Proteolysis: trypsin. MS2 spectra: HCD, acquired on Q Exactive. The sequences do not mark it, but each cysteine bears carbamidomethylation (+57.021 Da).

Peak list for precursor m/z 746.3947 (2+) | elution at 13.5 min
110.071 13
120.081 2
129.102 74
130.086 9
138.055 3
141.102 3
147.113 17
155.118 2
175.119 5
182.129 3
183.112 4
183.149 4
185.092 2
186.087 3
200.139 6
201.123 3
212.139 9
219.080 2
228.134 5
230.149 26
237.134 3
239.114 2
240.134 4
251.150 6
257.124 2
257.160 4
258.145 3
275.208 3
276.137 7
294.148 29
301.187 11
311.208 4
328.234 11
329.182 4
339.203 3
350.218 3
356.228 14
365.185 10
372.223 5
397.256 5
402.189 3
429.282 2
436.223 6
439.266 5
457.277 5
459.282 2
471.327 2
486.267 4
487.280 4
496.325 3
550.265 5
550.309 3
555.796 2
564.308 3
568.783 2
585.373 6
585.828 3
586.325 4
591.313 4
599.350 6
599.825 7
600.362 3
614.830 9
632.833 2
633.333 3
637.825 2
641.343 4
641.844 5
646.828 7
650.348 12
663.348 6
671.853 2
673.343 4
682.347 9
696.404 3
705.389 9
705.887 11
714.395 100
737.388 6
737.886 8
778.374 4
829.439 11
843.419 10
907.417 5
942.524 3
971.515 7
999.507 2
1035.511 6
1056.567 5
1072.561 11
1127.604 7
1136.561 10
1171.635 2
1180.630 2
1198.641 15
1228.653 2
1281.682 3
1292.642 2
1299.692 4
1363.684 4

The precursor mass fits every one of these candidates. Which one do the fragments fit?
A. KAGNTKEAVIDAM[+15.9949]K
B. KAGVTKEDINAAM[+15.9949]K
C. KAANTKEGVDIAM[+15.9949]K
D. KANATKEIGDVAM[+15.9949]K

B. Number of matched b and y ions: 14 for A, 28 for B, 14 for C and 14 for D.

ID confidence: almost certain, 99%
Matched peaks: 714.395 precursor-64(2+) | 129.102 y1-18 | 294.148 y2 | 230.149 y2-64 | 147.113 y1 | 1198.641 b12 | 356.228 b4 | 650.348 y13-64(2+) | 829.439 b8 | 301.187 y3-64 | 1072.561 y10-64 | 328.234 a4 | 843.419 y8-64 | 1136.561 y10 | 365.185 y3 | 682.347 y13(2+) | 130.086 y1-17 | 614.830 y12-64(2+) | 737.886 precursor-17(2+) | 971.515 y9-64 | 646.828 y12(2+) | 1127.604 b11 | 599.825 b12(2+) | 276.137 y2-18 | 737.388 precursor-18(2+) | 436.223 y4 | 663.348 y6 | 1035.511 y9 | 585.373 b6 | 200.139 b2 | 599.350 y6-64 | 457.277 b5 | 228.134 internal AGV | 439.266 b5-18 | 907.417 y8 | 550.265 y5 | 372.223 y4-64 | 1056.567 b10 | 591.313 b12-17(2+) | 673.343 b13(2+) | 486.267 y5-64 | 240.134 b3-17 | 329.182 internal AGVT | 1363.684 y13 | 778.374 y7 | 1299.692 y13-64 | 257.160 b3 | 183.112 b2-17 | 942.524 b9 | 182.129 b2-18 | 564.308 b11(2+) | 696.404 b7-18 | 1281.682 b13-64 | 339.203 b4-17 | 258.145 internal GVT | 1180.630 b12-18 | 1292.642 y12 | 555.796 b11-17(2+) | 568.783 y10(2+) | 429.282 a5 | 1171.635 y11-64 | 1228.653 y12-64 | 637.825 y12-18(2+) | 257.124 internal NAA